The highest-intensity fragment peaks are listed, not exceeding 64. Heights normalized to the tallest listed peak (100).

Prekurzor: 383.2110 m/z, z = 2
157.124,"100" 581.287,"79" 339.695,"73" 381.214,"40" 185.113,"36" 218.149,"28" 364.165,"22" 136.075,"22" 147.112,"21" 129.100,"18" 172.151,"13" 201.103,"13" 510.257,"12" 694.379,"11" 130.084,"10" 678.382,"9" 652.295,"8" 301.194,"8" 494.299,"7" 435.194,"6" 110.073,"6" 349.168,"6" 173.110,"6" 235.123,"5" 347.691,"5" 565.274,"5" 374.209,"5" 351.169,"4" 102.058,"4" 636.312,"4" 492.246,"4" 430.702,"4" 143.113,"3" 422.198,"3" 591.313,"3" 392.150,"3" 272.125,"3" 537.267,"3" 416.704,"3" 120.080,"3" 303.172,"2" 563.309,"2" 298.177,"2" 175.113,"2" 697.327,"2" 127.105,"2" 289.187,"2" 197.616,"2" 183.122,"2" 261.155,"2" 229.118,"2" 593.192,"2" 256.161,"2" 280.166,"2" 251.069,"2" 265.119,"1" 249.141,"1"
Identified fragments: 147.112: y1 +K, 218.149: y2 +A, 381.214: y3 +Y, 494.299: y4 +L, 678.382: y6 +PS, 339.695: y6^2, 272.125: b3 +SPS, 130.084: y1-NH3, 374.209: parent-H2O^2, 280.166: internal-PSL-H2O, 298.177: internal-PSL, 136.075: Y immonium
Proposed sequence: SPSLYAK 0.60; alternatively ALAEYAK 0.10
Measured neutral mass: 764.407 Da

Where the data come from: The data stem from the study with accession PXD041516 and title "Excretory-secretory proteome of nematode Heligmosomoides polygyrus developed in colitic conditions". Taxon: Heligmosomoides polygyrus bakeri. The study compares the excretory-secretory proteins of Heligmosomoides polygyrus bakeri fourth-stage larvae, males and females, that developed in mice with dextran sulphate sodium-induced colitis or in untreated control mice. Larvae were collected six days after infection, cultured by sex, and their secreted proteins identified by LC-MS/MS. L4 larvae collected 6 days post infection, cultured in vitro by sex; excretory-secretory proteins trypsin digested; LC-MS/MS on LTQ Orbitrap Elite (HCD); Mascot search against NCBInr Nematoda. Proteolysis: trypsin. The instrument in this experiment was LTQ Orbitrap Elite.